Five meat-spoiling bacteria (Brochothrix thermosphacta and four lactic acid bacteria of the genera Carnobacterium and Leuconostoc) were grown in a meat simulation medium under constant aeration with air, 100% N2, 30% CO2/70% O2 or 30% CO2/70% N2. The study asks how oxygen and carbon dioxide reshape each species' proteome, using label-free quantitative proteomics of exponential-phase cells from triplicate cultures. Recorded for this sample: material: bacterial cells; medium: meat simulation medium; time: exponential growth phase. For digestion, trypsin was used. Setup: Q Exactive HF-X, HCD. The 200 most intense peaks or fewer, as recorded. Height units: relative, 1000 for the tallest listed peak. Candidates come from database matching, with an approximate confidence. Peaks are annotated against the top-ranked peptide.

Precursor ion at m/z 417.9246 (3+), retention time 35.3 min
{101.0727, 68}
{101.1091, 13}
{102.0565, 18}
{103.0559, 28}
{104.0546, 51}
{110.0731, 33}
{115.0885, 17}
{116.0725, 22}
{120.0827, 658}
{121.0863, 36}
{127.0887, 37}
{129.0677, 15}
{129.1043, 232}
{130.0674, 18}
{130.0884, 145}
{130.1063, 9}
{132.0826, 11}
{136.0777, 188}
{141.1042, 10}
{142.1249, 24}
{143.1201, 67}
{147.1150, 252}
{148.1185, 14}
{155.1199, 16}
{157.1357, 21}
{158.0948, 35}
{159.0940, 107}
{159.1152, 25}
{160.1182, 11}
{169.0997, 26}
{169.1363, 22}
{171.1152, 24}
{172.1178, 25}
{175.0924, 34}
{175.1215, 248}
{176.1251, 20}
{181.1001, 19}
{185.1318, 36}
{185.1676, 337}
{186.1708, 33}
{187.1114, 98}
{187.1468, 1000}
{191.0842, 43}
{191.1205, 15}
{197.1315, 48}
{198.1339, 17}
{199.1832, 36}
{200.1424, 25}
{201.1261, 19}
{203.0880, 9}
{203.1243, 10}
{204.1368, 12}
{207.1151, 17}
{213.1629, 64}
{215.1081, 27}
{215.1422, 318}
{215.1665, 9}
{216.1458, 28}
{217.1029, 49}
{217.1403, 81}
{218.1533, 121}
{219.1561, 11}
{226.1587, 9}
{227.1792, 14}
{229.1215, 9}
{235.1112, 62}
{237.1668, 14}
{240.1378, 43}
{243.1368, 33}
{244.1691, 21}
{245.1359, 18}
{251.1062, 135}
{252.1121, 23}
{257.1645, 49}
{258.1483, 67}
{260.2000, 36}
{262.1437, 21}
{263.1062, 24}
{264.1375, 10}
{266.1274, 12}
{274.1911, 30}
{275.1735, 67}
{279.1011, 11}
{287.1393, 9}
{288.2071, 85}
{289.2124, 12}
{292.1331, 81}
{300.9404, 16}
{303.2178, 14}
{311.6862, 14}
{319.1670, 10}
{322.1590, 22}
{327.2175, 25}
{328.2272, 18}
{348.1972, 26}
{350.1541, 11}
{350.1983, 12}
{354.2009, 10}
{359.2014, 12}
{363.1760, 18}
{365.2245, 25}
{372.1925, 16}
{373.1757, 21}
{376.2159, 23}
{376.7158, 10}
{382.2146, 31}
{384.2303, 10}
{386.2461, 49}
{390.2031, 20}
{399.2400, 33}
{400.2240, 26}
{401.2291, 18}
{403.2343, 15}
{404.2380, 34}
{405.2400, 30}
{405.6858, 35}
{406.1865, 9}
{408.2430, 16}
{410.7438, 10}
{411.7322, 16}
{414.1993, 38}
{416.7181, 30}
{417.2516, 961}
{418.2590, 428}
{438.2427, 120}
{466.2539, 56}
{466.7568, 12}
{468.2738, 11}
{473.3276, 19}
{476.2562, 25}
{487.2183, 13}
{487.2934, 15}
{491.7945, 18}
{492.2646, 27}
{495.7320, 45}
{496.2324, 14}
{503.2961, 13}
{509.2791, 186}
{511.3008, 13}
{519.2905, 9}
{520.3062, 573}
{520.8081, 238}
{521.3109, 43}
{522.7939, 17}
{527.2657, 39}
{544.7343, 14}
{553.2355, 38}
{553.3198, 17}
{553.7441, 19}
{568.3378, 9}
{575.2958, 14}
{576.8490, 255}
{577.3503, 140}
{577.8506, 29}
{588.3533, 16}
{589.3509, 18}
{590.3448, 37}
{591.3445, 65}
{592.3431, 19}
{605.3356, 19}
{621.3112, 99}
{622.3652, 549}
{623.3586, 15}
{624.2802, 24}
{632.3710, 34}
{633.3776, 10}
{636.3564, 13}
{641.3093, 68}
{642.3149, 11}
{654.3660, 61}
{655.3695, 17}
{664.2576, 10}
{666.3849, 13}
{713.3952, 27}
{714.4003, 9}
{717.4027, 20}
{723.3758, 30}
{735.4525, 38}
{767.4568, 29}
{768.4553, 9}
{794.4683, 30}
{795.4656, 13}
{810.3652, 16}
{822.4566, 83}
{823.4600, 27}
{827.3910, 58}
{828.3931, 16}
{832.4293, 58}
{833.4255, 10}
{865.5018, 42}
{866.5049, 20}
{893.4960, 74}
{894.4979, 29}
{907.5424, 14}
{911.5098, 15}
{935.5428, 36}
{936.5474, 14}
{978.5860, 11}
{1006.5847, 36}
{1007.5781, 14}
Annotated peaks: 147.1150 is y1 +K, 218.1533 is y2 +A, 386.2461 is y4 +PA, 487.2934 is y5 +T, 713.3952 is y7 +PE, 491.7945 is y9^2 +IR, 520.3062 is y10^2 +G, 576.8490 is y11^2 +L, 213.1629 is b2 +VL, 129.1043 is y1-18, 130.0884 is y1-17, 200.1424 is y2-18, 201.1261 is y2-17, 348.1972 is y7-18^2, 511.3008 is y10-18^2, 568.3378 is y11-17^2, 185.1676 is a2, 240.1378 is internal-PAA, 327.2175 is internal-GIR, 101.1091 is imm(K), 102.0565 is imm(E), 130.1063 is y1-18+i, 148.1185 is y1+i, 186.1708 is a2+i, 219.1561 is y2+i, 520.8081 is y10^2+i, 521.3109 is y10^2+2i, 577.3503 is y11^2+i, 577.8506 is y11^2+2i, 714.4003 is y7+i
Suggested sequence: VLGIRPETPAAK
Probability correct: 99%
Next best: none
Modifications: none
Precursor error: +13.8 ppm
Bond coverage: 8 of 11
Taxon: Carnobacterium divergens
Observed mass: 1250.752 Da